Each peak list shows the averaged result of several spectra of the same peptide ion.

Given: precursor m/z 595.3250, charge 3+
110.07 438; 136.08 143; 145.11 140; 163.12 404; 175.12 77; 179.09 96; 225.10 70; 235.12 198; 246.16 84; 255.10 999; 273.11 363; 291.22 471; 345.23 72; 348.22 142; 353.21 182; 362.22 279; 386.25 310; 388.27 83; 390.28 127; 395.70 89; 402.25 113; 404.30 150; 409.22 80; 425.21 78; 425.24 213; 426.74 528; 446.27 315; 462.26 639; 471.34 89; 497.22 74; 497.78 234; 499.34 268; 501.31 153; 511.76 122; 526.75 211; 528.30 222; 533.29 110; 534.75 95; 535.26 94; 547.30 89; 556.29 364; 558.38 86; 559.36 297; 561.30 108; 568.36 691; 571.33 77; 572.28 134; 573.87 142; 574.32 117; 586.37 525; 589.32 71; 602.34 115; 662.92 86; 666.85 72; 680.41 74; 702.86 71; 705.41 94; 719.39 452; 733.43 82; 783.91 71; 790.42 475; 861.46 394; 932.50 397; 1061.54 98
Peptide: (itraq4)-LQISHEAAAC(cam)ITGLR [very high]
PTMs: an iTRAQ 4-plex tag on the N-terminus and carbamidomethylation on C10
Calculated monoisotopic mass: 1782.9532 Da
Explained intensity: 53%
Backbone bonds with an ion: 12 of 14
Order taken from the database: L1-Q2, G13-L14
Ions assigned:
110.07 438 = immonium H; 136.08 143 = n/a; 145.11 140 = tag ion; 163.12 404 = n/a; 175.12 77 = y1; 179.09 96 = n/a; 225.10 70 = internal-SH; 235.12 198 = n/a; 246.16 84 = n/a; 255.10 999 = n/a; 273.11 363 = n/a; 291.22 471 = n/a; 345.23 72 = y3; 348.22 142 = n/a; 353.21 182 = b5-H2O^2+; 362.22 279 = b5^2+; 386.25 310 = b2; 388.27 83 = n/a; 390.28 127 = n/a; 395.70 89 = n/a; 402.25 113 = n/a; 404.30 150 = n/a; 409.22 80 = n/a; 425.21 78 = n/a; 425.24 213 = n/a; 426.74 528 = b6^2+; 446.27 315 = y4; 462.26 639 = b7^2+; 471.34 89 = a3; 497.22 74 = n/a; 497.78 234 = b8^2+; 499.34 268 = b3; 501.31 153 = n/a; 511.76 122 = n/a; 526.75 211 = n/a; 528.30 222 = n/a; 533.29 110 = b9^2+; 534.75 95 = n/a; 535.26 94 = n/a; 547.30 89 = n/a; 556.29 364 = n/a; 558.38 86 = a4; 559.36 297 = y5; 561.30 108 = n/a; 568.36 691 = b4-H2O; 571.33 77 = n/a; 572.28 134 = n/a; 573.87 142 = n/a; 574.32 117 = n/a; 586.37 525 = b4; 589.32 71 = precursor-H2O^3+; 602.34 115 = n/a; 662.92 86 = n/a; 666.85 72 = n/a; 680.41 74 = n/a; 702.86 71 = n/a; 705.41 94 = b5-H2O; 719.39 452 = y6; 733.43 82 = n/a; 783.91 71 = n/a; 790.42 475 = y7; 861.46 394 = y8; 932.50 397 = y9; 1061.54 98 = y10

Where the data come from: This one is from Plasmodium falciparum. Peptide fragmentation: HCD.